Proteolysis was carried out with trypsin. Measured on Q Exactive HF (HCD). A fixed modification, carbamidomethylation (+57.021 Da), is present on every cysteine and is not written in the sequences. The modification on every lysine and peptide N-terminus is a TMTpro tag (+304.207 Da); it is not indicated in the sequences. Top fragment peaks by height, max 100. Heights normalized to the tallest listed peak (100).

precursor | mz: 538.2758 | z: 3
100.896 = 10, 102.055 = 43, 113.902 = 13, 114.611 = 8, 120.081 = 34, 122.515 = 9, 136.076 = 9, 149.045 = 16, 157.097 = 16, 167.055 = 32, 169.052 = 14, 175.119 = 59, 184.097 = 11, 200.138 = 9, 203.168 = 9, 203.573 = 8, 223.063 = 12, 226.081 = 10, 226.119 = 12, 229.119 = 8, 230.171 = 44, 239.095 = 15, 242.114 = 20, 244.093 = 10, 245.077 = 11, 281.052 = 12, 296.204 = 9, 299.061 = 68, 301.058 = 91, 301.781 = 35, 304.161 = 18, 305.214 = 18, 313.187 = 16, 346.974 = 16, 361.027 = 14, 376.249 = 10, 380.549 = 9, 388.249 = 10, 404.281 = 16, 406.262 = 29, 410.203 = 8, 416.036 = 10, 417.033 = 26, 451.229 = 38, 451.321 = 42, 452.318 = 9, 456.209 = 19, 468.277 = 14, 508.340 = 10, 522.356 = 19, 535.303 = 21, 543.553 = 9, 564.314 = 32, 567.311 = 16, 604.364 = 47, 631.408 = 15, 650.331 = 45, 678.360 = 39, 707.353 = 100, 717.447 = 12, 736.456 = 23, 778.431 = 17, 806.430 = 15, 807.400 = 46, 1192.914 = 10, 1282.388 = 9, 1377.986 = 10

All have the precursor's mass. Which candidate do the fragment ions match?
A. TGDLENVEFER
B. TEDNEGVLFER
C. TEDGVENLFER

C (TEDGVENLFER). Per candidate, the matched b and y ions number 5 for A, 8 for B and 11 for C.

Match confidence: 0.99
Interpreted peaks:
| m/z | ion |
|---|---|
| 102.055 | immonium E |
| 120.081 | immonium F |
| 175.119 | y1 |
| 226.119 | y3^2 |
| 304.161 | y2 |
| 305.214 | intact tag |
| 406.262 | b1 |
| 451.229 | y3 |
| 535.303 | b2 |
| 564.314 | y4 |
| 650.331 | b3 |
| 678.360 | y5 |
| 707.353 | b4 |
| 807.400 | y6 |